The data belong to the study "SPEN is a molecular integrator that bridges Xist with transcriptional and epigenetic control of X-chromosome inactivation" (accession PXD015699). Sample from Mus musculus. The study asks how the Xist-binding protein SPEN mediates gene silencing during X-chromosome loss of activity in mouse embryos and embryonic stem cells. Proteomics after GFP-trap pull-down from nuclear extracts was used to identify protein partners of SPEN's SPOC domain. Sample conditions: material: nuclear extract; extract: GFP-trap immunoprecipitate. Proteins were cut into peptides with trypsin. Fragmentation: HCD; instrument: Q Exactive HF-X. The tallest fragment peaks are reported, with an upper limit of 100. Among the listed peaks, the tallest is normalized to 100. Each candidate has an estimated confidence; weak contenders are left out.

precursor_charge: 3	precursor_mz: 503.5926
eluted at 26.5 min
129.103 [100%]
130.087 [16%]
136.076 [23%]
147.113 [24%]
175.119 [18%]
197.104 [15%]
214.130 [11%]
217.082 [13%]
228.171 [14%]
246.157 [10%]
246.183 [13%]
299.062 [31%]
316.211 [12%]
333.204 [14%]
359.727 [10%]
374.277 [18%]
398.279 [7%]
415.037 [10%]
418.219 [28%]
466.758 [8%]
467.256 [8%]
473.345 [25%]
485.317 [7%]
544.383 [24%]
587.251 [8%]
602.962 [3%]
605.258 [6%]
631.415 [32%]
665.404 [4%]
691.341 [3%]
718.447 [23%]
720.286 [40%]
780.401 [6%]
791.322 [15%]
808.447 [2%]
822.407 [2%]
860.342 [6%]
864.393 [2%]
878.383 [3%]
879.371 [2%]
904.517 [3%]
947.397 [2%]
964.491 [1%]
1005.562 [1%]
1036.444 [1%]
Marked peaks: y_1-H2O = 129.103; b_6 = 720.286; y_6 = 631.415; y_4 = 473.345; y_5 = 544.383; y_1 = 147.113; y_7 = 718.447; y_3 = 374.277; y_1-NH3 = 130.087; b_7 = 791.322; y_2-H2O = 228.171; int TD = 217.082; y_2 = 246.183; y_6++ = 316.211; y_7++ = 359.727; b_5-H2O = 587.251; int AVKV = 398.279; b_5 = 605.258; b_8-H2O = 860.342; y_9 = 904.517; y_10 = 1005.562
Peptide: KMDETDASSAVKVK (99%)
PTMs: none | Calculated mass: 1507.7552 Da | Error: +0.5 ppm | Cleavages seen: 10 of 13 | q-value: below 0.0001 | Protein's organism: Mus musculus | Precursor neutral mass: 1507.756 Da